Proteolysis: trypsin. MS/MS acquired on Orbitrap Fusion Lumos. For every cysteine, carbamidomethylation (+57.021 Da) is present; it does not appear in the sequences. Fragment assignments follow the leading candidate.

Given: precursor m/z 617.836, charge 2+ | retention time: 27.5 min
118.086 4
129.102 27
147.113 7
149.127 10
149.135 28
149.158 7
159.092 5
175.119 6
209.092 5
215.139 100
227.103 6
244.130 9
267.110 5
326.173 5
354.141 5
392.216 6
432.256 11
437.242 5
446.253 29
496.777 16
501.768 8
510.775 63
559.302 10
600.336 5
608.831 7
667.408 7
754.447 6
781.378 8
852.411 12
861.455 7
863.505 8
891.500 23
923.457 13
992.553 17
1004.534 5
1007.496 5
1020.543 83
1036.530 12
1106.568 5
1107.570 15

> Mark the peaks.
y1 +V = 118.086; y2 +P = 215.139; b5 = 667.408; b6 +S = 754.447; b7 +H = 891.500; b7²⁺ = 446.253; b8 +E = 1020.543; b8²⁺ = 510.775; b9²⁺ +P = 559.302; y3-H2O = 326.173; b8-H2O²⁺ = 501.768; a7 = 863.505; a8 = 992.553; precursor-H2O²⁺ = 608.831; int(EP-H2O) = 209.092; int(EP) = 227.103; int(HE) = 267.110; int(SHE) = 354.141; immonium W = 159.092

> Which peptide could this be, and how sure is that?
RKPVWSHEPV (99%)
Looks chimeric with: KALAAAGYDVEK/2 at m/z 618.33, with y1 = 147.113; y7 = 781.378; y8 = 852.411; b9 = 861.455; y9 = 923.457; y11 = 1107.570